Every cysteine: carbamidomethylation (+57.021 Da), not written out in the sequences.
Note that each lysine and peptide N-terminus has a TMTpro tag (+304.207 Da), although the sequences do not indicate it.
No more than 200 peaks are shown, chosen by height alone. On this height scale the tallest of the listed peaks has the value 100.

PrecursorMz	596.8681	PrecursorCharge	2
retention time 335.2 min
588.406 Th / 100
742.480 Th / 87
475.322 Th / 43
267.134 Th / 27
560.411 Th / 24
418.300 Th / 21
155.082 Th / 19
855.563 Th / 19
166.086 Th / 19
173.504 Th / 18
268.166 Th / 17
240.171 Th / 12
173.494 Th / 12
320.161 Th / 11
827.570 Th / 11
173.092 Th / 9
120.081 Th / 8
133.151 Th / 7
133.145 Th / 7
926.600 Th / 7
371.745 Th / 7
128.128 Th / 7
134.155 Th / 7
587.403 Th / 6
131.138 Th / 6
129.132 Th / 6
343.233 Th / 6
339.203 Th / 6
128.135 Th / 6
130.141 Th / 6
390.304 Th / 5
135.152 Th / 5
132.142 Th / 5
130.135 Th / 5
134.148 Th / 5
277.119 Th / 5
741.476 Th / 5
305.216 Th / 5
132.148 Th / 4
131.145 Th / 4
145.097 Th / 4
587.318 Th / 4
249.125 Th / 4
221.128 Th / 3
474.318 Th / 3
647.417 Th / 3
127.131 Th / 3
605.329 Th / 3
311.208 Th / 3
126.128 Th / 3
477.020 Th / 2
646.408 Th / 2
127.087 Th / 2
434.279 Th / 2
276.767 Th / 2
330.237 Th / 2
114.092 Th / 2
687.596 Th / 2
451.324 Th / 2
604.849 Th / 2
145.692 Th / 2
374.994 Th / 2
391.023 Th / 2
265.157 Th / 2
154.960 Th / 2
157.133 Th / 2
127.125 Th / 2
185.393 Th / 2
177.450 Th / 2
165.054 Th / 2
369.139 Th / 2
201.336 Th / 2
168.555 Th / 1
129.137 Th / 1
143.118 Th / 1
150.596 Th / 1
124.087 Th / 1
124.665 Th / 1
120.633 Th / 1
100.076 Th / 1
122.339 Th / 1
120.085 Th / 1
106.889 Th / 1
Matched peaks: 120.081 = imm F | 126.128 = reporter ion | 127.087 = PG-CO internal | 127.125 = reporter ion | 127.131 = reporter ion | 128.128 = reporter ion | 128.135 = reporter ion | 129.132 = reporter ion | 129.137 = reporter ion | 130.135 = reporter ion | 130.141 = reporter ion | 131.138 = reporter ion | 131.145 = reporter ion | 132.142 = reporter ion | 132.148 = reporter ion | 133.145 = reporter ion | 133.151 = reporter ion | 134.148 = reporter ion | 134.155 = reporter ion | 135.152 = reporter ion | 145.097 = AT-CO internal | 155.082 = PG internal | 166.086 = y1 | 173.092 = AT internal | 249.125 = y2-H2O | 267.134 = y2 | 268.166 = GLP internal | 305.216 = intact tag | 320.161 = y3-H2O | 339.203 = PGLA internal | 390.304 = a1 | 418.300 = b1 | 475.322 = b2 | 560.411 = a3 | 587.318 = y6-H2O | 588.406 = b3 | 605.329 = y6 | 742.480 = b5 | 827.570 = a6 | 855.563 = b6 | 926.600 = b7
Candidate peptides:
1. LGLPGLATF [99%]
PTMs: only the fixed ones | Chemical formula: C51[13C]7H94N10[15N]2O14 | Calculated mass: 1191.7188 Da | Mass error: +2.4 ppm | Intensity explained: 81% | Bond coverage: 7 of 8 | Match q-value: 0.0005 | Measured neutral mass: 1191.722 Da | Residues the ladder does not order: P4-G5

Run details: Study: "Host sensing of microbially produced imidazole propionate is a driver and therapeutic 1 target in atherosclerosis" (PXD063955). The sample under study is from Mus musculus. The sample was digested using trypsin. Which instrument and fragmentation? Orbitrap Fusion and HCD.